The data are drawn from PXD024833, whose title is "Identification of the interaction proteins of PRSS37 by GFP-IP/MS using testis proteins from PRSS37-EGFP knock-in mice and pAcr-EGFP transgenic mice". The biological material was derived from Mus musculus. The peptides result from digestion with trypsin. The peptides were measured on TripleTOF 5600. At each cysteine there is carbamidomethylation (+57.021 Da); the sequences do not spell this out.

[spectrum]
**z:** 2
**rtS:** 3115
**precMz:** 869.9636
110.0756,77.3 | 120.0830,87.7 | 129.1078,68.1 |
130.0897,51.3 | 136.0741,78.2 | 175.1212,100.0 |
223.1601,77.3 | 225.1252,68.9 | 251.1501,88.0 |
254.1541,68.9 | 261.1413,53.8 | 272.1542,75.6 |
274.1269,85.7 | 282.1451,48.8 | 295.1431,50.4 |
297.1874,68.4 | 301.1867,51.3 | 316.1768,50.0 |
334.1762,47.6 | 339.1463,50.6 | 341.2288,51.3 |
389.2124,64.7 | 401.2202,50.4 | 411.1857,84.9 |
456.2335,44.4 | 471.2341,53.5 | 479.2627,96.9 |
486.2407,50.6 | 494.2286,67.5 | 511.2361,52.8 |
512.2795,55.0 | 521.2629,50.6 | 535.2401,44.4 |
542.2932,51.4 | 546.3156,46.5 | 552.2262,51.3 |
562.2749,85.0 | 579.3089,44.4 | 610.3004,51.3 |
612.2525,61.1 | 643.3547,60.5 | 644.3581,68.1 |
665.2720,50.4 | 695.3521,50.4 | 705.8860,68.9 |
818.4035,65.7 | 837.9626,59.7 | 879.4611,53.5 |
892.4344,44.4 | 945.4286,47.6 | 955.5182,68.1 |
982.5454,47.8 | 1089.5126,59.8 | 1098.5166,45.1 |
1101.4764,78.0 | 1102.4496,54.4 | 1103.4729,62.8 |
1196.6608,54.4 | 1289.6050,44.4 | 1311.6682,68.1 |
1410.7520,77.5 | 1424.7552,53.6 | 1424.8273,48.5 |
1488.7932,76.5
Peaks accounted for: y1 = 175.1212, b2 = 251.1501, b4 = 479.2627, precursor-CH4SO++ = 837.9626, y12 = 1488.7932
Suggested sequence: HLLDQIQTLM(ox)LQNR
Posterior probability: 60%
Could also be: nothing close